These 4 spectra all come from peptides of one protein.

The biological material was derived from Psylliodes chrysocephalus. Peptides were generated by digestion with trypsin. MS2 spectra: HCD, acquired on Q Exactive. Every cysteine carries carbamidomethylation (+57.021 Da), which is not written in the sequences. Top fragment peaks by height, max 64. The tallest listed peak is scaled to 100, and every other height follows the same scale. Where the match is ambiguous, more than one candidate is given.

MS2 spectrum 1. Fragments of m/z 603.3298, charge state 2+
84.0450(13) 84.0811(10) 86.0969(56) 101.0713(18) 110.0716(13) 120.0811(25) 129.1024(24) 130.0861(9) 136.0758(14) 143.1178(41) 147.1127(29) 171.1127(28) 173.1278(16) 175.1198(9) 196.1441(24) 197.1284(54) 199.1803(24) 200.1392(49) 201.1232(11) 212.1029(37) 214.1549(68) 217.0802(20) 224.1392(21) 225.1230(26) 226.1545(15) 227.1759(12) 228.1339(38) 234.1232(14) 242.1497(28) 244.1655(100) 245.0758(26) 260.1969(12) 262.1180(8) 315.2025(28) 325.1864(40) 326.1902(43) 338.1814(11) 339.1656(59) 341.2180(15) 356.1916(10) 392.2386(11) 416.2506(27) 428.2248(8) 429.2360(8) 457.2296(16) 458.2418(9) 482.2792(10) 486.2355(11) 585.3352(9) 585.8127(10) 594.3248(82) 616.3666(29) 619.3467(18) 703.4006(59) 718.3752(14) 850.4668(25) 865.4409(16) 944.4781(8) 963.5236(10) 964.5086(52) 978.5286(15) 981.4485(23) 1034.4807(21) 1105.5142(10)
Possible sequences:
#1 QLNFSSITAPK | 0.99
Peak annotations:
147.1127 y1
244.1655 y2
315.2025 y3
416.2506 y4
616.3666 y6
703.4006 y7
850.4668 y8
964.5086 y9
242.1497 b2
356.1916 b3
129.1024 y1-H2O
130.0861 y1-NH3
226.1545 y2-H2O
224.1392 b2-H2O
225.1230 b2-NH3
338.1814 b3-H2O
339.1656 b3-NH3
486.2355 b4-NH3
944.4781 b9-H2O
101.0713 a1
214.1549 a2
594.3248 prec-H2O++
173.1278 internal SI-CO
200.1392 internal LN-CO
201.1232 internal SI
228.1339 internal LN
234.1232 internal NF-CO
262.1180 internal NF
84.0450 imm Q-NH3
84.0811 imm K-NH3
86.0969 imm L/I
120.0811 imm F

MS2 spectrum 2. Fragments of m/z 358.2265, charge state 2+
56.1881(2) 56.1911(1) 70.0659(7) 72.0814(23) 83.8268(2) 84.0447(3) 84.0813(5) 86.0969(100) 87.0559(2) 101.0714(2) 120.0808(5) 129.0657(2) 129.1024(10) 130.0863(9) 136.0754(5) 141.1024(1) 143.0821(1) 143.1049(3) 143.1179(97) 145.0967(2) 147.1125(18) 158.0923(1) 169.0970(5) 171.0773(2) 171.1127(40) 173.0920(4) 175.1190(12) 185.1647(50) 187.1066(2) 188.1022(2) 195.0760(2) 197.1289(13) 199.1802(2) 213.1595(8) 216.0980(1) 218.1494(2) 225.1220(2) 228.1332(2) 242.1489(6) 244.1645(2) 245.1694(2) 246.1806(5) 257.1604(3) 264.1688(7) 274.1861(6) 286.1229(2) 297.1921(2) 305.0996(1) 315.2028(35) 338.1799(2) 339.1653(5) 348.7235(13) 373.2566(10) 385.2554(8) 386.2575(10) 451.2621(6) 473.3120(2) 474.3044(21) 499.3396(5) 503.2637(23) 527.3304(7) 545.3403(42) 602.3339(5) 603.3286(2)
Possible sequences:
#1 GLATVVR | 0.98
Peak annotations:
175.1190 y1
274.1861 y2
373.2566 y3
474.3044 y4
545.3403 y5
171.1127 b2
242.1489 b3
158.0923 y1-NH3
257.1604 y2-NH3
527.3304 y5-H2O
264.1688 y5-H2O++
143.1179 a2
145.0967 internal AT-CO
173.0920 internal AT
72.0814 imm V
86.0969 imm L/I

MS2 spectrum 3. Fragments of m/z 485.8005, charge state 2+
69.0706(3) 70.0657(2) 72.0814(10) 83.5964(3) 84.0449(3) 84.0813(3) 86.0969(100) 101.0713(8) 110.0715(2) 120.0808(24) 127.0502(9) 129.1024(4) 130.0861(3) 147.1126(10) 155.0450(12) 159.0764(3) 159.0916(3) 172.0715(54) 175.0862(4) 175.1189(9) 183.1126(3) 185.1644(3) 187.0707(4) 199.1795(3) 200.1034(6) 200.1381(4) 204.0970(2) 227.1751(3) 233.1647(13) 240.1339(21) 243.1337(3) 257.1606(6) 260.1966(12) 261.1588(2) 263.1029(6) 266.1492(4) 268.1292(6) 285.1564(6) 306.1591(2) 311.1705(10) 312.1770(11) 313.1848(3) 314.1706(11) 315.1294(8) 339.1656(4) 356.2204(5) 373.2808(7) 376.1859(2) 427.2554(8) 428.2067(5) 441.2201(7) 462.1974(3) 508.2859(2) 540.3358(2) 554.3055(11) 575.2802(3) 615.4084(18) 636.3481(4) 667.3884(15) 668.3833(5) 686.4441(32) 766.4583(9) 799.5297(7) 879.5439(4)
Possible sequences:
#1 GNIAELLLK | 0.99
Peak annotations:
147.1126 y1
260.1966 y2
373.2808 y3
615.4084 y5
686.4441 y6
799.5297 y7
172.0715 b2
285.1564 b3
129.1024 y1-H2O
130.0861 y1-NH3
155.0450 b2-NH3
268.1292 b3-NH3
339.1656 b4-NH3
257.1606 a3
199.1795 internal LL-CO
227.1751 internal LL
243.1337 internal EL
314.1706 internal IAE
356.2204 internal ELL
427.2554 internal IAEL
84.0449 imm E-H2O
84.0813 imm K-NH3
86.0969 imm L/I

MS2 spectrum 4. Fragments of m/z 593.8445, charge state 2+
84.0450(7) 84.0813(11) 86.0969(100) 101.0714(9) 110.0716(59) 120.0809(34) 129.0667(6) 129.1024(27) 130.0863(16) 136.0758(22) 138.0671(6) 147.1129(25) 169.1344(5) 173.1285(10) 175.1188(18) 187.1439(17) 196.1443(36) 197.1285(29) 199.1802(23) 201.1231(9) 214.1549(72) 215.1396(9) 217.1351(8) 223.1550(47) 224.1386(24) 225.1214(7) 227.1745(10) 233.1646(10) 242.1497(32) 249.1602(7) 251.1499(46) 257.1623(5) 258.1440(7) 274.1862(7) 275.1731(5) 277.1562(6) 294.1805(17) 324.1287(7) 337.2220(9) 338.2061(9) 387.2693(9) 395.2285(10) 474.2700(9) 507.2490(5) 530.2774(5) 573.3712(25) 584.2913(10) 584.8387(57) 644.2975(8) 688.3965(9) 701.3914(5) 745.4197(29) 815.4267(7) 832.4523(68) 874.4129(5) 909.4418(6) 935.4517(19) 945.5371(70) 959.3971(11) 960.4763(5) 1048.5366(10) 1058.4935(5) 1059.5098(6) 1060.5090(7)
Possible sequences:
#1 QILSGDSVIVR | 0.99
Peak annotations:
175.1188 y1
274.1862 y2
387.2693 y3
573.3712 y5
688.3965 y6
745.4197 y7
832.4523 y8
945.5371 y9
242.1497 b2
257.1623 y2-NH3
815.4267 y8-NH3
224.1386 b2-H2O
225.1214 b2-NH3
337.2220 b3-H2O
338.2061 b3-NH3
101.0714 a1
214.1549 a2
584.8387 prec-H2O++
173.1285 internal LS-CO
199.1802 internal IL-CO
201.1231 internal LS
227.1745 internal IL
258.1440 internal LSG
84.0450 imm Q-NH3
86.0969 imm L/I

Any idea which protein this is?
Staphylococcal nuclease domain-containing protein 1 (PSYICH_LOCUS7864, A0A9P0CYG5).

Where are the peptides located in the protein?
QILSGDSVIVR (18-28), QLNFSSITAPK (39-49), GNIAELLLK (274-282), GLATVVR (450-456).

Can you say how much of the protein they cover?
covered=38; length=899 residues; coverage=4%